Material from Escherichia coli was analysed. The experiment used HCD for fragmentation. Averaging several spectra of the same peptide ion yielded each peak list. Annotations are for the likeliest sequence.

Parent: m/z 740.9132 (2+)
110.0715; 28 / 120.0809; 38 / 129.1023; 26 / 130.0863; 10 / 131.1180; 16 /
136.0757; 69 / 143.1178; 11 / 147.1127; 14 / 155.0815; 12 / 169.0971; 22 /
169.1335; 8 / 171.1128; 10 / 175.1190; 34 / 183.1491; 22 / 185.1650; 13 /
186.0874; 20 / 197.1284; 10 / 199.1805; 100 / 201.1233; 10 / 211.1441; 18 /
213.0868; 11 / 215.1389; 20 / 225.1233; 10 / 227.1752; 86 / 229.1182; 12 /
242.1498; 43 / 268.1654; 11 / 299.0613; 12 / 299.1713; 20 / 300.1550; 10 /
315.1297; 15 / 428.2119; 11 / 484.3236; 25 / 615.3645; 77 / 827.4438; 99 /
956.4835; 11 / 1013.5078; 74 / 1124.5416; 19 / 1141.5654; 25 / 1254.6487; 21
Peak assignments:
y1: 175.1190
int PI-CO: 183.1491
int QG: 186.0874
a2: 199.1805
int PI: 211.1441
int PD: 213.0868
b2: 227.1752
int IQ: 242.1498
int IQG: 299.1713
int QGE: 315.1297
int IQGE: 428.2119
y4: 484.3236
y5: 615.3645
y7: 827.4438
y8: 956.4835
y9: 1013.5078
y10-NH3: 1124.5416
y10: 1141.5654
y11: 1254.6487
Rank 1: LIIQGEPDMPIVR, almost certain
Elemental formula: C66H113N17O19S
Calculated mass: 1479.8119 Da
Share of listed intensity explained: 66%
Cleavages seen: 8 of 12
Source protein: Cardiolipin synthase B (clsB, P0AA84)
Residues: 252-264
Species: Escherichia coli
Order taken from the database: P7-D8, P10-V12